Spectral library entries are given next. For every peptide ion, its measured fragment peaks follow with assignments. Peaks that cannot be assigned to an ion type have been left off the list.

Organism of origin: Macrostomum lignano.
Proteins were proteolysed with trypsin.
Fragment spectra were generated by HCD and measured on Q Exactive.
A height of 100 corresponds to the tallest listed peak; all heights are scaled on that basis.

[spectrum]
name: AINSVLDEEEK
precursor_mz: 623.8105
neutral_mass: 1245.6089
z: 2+
1062.4952/15 y9
948.4537/10 y8
861.4201/10 y7
762.3524/27 y6
649.2677/12 y5
534.2407/6 y4
368.1931/9 b4-H2O
301.1500/6 internal NSV
299.1715/7 b3
283.1406/11 internal NSV-H2O
276.1556/9 y2
258.1446/7 y2-H2O
185.1285/26 b2
157.1335/100 a2
147.1128/9 y1
130.0862/7 y1-NH3
129.1023/18 y1-H2O
ID confidence: firm

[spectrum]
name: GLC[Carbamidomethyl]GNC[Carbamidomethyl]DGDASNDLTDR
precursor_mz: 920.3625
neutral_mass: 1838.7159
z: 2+
1509.5850/25 y14
1492.5646/5 y14-NH3
1452.5610/7 y13
1338.5211/25 y12
1178.4904/33 y11
1063.4637/49 y10
1006.4428/13 y9
891.4155/49 y8
820.3782/37 y7
733.3459/18 y6
645.2103/6 b6-NH3
619.3038/13 y5
504.2770/37 y4
492.1324/5 internal C[Carbamidomethyl]GNC[Carbamidomethyl]
485.1808/10 b5-NH3
391.1930/33 y3
332.1018/28 internal C[Carbamidomethyl]GN
331.1428/19 b3
303.1478/5 a3
290.1454/18 y2
275.0804/9 internal NC[Carbamidomethyl]
218.0592/14 internal C[Carbamidomethyl]G
175.1189/52 y1
171.1127/16 b2
143.1178/26 a2
133.0430/100 imm(C(cam))
ID confidence: firm